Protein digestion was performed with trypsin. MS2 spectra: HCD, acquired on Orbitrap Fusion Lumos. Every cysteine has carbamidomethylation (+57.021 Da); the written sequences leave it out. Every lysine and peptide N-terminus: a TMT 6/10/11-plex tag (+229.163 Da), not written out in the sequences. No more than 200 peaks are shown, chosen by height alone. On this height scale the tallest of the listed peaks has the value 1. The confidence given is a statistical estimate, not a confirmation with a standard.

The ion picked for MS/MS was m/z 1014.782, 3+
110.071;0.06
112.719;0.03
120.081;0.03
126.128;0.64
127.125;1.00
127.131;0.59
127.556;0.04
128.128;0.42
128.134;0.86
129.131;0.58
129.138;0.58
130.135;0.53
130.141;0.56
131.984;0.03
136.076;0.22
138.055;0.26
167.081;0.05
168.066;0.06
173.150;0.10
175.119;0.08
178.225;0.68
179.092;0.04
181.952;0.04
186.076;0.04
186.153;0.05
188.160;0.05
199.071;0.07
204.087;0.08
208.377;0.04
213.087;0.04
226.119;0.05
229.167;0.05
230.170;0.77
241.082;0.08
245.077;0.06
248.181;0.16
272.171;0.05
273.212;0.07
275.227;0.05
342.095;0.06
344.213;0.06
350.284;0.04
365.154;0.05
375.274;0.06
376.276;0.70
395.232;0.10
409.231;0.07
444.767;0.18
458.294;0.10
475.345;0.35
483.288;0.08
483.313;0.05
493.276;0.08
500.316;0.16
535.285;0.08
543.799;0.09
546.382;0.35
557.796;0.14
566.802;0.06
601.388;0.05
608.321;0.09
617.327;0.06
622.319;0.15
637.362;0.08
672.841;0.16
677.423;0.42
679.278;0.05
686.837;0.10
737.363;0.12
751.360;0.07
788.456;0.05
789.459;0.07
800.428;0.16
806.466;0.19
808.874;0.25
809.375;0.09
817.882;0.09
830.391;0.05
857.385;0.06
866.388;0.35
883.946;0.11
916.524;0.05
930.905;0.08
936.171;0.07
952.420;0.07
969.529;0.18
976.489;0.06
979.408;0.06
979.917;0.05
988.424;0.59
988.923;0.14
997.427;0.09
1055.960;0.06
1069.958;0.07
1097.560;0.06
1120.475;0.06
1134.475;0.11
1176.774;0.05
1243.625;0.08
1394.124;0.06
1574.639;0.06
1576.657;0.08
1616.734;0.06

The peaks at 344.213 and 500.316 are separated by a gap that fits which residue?
The gap amounts to 156.103; the matching residue is arginine (R) at residue mass 156.101.

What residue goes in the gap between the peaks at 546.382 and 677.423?
Spacing 131.041 -> methionine (M), residue mass 131.040.

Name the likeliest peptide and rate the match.
NRPGYVS[+79.9663]EEEEDDEDYEMAVK
Match confidence: 0.99
Other candidates: nothing close

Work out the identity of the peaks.
mz,ion
126.128,reporter
127.125,reporter
127.131,reporter
128.128,reporter
128.134,reporter
129.131,reporter
129.138,reporter
130.135,reporter
130.141,reporter
136.076,imm Y
230.170,cleaved tag
245.077,ED internal
344.213,b1
376.276,y1
409.231,b5²⁺
475.345,y2
483.288,b2-NH3
493.276,b7-H3PO4²⁺
500.316,b2
546.382,y3
557.796,b8-H3PO4²⁺
622.319,b9-H3PO4²⁺
637.362,b4-NH3
677.423,y4
686.837,b10-H3PO4²⁺
751.360,b11-H3PO4²⁺
788.456,y5-H2O
800.428,b5-NH3
806.466,y5
808.874,b12-H3PO4²⁺
809.375,b12-H3PO4²⁺ iso1
866.388,b13-H3PO4²⁺
916.524,b6
930.905,b14-H3PO4²⁺
969.529,y6
988.424,b15-H3PO4²⁺
988.923,b15-H3PO4²⁺ iso1
1069.958,b16-H3PO4²⁺
1134.475,b17-H3PO4²⁺
1243.625,b9-H3PO4
1616.734,b12-H3PO4

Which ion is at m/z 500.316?
The signal at m/z 500.316 corresponds to b2, namely the first 2 residues (NR), charge 1+.